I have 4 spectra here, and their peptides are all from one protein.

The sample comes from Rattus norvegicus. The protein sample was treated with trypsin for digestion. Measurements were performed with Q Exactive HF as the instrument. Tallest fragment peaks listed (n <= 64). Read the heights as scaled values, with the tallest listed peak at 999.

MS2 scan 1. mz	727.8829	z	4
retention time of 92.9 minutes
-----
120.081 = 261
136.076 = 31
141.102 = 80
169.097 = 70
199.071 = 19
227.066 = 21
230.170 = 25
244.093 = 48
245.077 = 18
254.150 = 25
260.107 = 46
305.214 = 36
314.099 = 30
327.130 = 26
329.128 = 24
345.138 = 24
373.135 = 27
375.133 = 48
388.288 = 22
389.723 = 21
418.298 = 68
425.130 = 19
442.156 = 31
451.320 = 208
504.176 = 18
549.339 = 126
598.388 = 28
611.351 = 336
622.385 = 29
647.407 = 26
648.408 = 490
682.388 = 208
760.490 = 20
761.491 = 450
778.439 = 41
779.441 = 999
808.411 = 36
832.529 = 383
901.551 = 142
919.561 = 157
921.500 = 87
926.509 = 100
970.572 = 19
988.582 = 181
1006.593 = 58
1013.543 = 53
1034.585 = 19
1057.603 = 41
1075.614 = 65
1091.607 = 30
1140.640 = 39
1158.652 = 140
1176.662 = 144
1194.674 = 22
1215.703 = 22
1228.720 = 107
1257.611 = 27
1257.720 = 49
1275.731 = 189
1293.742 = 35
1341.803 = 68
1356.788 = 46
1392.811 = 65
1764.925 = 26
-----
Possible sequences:
1) (tmtpro)-IMVLASSSTVVMQDESFPAC(cam)K(tmtpro) [99%]
Ions assigned:
  779.441 y4
  648.408 b3
  761.491 b4
  832.529 b5
  611.351 y2
  120.081 F immonium
  451.320 y1
  682.388 y3
  1275.731 b10-H2O
  988.582 b7-H2O
  919.561 b6
  1176.662 b9-H2O
  901.551 b6-H2O
  549.339 b2
  926.509 y5
  141.102 PA-CO internal
  169.097 PA internal
  418.298 b1
  1392.811 b11
  1075.614 b8-H2O
  1006.593 b7
  1013.543 y6
  375.133 MQD internal
  244.093 QD internal
  260.107 MQ internal
  305.214 cleaved tag
  1293.742 b10
  1257.611 y8
  373.135 QDE internal
  329.128 PAC(cam) internal
  1194.674 b9
  227.066 DE-H2O internal
  504.176 MQDE internal
  245.077 DE internal

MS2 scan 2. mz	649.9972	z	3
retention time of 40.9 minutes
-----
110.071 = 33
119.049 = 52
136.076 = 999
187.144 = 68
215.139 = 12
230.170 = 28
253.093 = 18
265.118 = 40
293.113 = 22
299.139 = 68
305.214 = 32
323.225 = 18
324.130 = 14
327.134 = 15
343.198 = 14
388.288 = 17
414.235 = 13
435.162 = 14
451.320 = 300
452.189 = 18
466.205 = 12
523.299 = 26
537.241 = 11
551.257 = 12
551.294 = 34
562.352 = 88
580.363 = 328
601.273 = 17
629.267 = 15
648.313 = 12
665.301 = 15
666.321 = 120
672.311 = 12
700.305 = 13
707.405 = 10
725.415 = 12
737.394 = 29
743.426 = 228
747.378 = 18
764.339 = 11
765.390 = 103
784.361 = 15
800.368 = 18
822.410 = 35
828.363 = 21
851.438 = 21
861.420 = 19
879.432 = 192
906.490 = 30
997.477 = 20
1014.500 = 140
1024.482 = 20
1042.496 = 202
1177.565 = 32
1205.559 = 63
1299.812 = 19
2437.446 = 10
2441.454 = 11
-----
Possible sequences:
1) TIQAHDVGGYYYEK(tmtpro) [99%]
Ions assigned:
  136.076 Y immonium
  580.363 y2
  451.320 y1
  743.426 y3
  1042.496 b10
  879.432 b9
  1014.500 a10
  666.321 b6
  765.390 b7
  562.352 y2-H2O
  187.144 a2
  299.139 YY-CO internal
  1205.559 b11
  265.118 YE-CO internal
  822.410 b8
  551.294 b5
  110.071 H immonium
  1177.565 a11
  305.214 cleaved tag
  906.490 y4
  737.394 a7
  523.299 a5
  293.113 YE internal
  851.438 a9
  1024.482 b10-H2O
  861.420 b9-H2O
  747.378 b7-H2O
  253.093 HD internal
  452.189 QAHD internal
  327.134 YY internal
  324.130 AHD internal
  343.198 b3
  414.235 b4
  215.139 b2
  725.415 y3-H2O
  648.313 b6-H2O

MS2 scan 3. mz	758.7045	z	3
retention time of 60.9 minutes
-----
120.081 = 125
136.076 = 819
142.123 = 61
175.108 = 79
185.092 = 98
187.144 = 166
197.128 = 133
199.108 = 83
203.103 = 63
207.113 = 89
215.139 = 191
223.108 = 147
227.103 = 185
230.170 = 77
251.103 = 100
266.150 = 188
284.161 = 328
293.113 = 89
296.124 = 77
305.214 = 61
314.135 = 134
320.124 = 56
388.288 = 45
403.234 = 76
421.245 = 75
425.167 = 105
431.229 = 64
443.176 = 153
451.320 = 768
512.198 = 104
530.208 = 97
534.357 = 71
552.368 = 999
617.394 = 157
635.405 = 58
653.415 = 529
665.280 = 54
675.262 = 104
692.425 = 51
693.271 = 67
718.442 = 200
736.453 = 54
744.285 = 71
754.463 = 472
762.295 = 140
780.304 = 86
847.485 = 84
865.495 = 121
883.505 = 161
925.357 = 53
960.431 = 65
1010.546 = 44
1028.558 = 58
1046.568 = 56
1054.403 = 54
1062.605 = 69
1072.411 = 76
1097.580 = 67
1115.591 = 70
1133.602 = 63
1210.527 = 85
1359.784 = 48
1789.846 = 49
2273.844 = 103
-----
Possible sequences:
1) ITSFPESESYSYETTTK(tmtpro) [99%]
Ions assigned:
  552.368 y2
  136.076 Y immonium
  451.320 y1
  653.415 y3
  754.463 y4
  284.161 b3-H2O
  215.139 b2
  227.103 PE internal
  187.144 a2
  883.505 y5
  443.176 PESE internal
  223.108 SY-CO internal
  314.135 PES internal
  197.128 b2-H2O
  120.081 F immonium
  865.495 y5-H2O
  251.103 SY internal
  185.092 TT-H2O internal
  530.208 PESES internal
  293.113 YE internal
  1210.527 b11-H2O
  199.108 PE-CO internal
  175.108 TT-CO internal
  296.124 PES-H2O internal
  534.357 y2-H2O
  1115.591 y7-H2O
  693.271 PESESY internal
  960.431 b9-H2O
  431.229 b4-H2O
  1133.602 y7
  203.103 TT internal
  305.214 cleaved tag
  1028.558 y6-H2O
  635.405 y3-H2O
  1046.568 y6
  736.453 y4-H2O

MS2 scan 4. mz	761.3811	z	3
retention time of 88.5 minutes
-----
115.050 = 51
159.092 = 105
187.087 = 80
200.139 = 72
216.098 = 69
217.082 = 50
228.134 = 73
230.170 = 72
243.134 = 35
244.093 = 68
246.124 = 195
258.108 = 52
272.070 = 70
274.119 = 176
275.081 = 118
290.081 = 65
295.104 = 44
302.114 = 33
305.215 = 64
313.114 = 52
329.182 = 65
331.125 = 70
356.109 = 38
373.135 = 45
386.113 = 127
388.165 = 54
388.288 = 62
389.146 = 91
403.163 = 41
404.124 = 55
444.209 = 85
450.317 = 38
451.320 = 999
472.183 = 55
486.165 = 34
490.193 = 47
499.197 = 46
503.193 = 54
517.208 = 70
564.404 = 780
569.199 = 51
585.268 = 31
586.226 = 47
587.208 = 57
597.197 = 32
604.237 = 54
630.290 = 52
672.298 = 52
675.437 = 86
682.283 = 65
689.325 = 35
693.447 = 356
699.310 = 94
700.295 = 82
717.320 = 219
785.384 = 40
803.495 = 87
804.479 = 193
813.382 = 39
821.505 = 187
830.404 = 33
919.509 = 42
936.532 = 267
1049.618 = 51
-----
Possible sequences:
1) SWDTNLIEC(cam)NLDQELK(tmtpro) [99%]
Ions assigned:
  451.320 y1
  564.404 y2
  693.447 y3
  936.532 y5
  717.320 b6
  246.124 a2
  804.479 y4-NH3
  821.505 y4
  274.119 b2
  386.113 EC(cam)N-H2O internal
  275.081 C(cam)N internal
  159.092 W immonium
  699.310 b6-H2O
  389.146 b3
  803.495 y4-H2O
  675.437 y3-H2O
  444.209 DTNL internal
  700.295 b6-NH3
  228.134 NL internal
  200.139 NL-CO internal
  517.208 WDTN internal
  331.125 DTN internal
  272.070 EC(cam)-H2O internal
  216.098 TN internal
  244.093 DQ internal
  290.081 EC(cam) internal
  329.182 TNL internal
  305.215 cleaved tag
  587.208 b5-NH3
  472.183 b4-H2O
  404.124 EC(cam)N internal
  388.165 C(cam)NL internal
  503.193 C(cam)NLD internal
  604.237 b5
  313.114 DTN-H2O internal
  258.108 QE internal
  1049.618 y6
  217.082 DT internal
  586.226 b5-H2O
  490.193 b4
  373.135 DQE internal
  919.509 y5-NH3
  403.163 WDT internal
  813.382 b7-NH3
  689.325 a6
  243.134 IE internal
  302.114 WD internal
  830.404 b7

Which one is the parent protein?
Microtubule-associated protein 1B (Map1b, P15205).